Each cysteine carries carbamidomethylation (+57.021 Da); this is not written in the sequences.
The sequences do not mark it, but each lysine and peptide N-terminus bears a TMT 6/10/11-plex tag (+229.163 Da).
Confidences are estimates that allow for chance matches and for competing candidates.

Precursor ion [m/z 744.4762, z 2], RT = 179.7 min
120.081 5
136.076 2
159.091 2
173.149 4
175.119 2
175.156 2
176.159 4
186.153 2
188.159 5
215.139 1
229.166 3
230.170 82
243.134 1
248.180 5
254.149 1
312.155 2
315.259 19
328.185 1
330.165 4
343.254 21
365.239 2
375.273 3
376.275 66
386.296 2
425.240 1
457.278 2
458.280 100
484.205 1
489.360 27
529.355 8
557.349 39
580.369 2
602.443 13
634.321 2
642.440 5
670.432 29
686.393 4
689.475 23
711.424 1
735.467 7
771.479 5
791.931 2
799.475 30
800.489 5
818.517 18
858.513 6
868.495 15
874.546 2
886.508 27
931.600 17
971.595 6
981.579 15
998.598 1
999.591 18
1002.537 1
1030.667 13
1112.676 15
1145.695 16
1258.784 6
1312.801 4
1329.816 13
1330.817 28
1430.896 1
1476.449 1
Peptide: LDVLESLIK - near certain, 99%
Modifications: only the fixed ones | Calculated monoisotopic mass: 1486.9376 Da | Mass error: +0.1 ppm | Intensity explained: 84% | Source protein: Dystonin (DST, Q03001) | Taxon: Homo sapiens | Observed mass: 1486.938 Da
Explained peaks: 458.28 = b_2, 230.17 = cleaved tag, 376.28 = y_1, 557.35 = b_3, 799.48 = b_5, 670.43 = b_4, 886.51 = b_6, 489.36 = y_2, 689.48 = y_4, 343.25 = b_1, 315.26 = a_1, 999.59 = b_7, 818.52 = y_5, 931.60 = y_6, 1145.70 = y_8, 981.58 = b_7-H2O, 868.50 = b_6-H2O, 1112.68 = b_8, 602.44 = y_3, 1030.67 = y_7, 529.36 = a_3, 735.47 = precursor-H2O²⁺, 858.51 = a_6, 971.60 = a_7, 771.48 = a_5, 642.44 = a_4, 330.17 = internal-LES, 312.16 = internal-LES-H2O, 243.13 = internal-LE, 328.19 = internal-DVL, 215.14 = internal-LE-CO

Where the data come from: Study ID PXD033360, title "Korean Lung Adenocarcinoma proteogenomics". Species of origin: Homo sapiens. The sample: material: lung tissue; clinical group: never-smoker lung adenocarcinoma without EGFR or ALK alteration; extract: tryptic peptides, high-pH reversed-phase fraction, global proteome; fraction: 21. The protease used was trypsin. Setup: Q Exactive, HCD.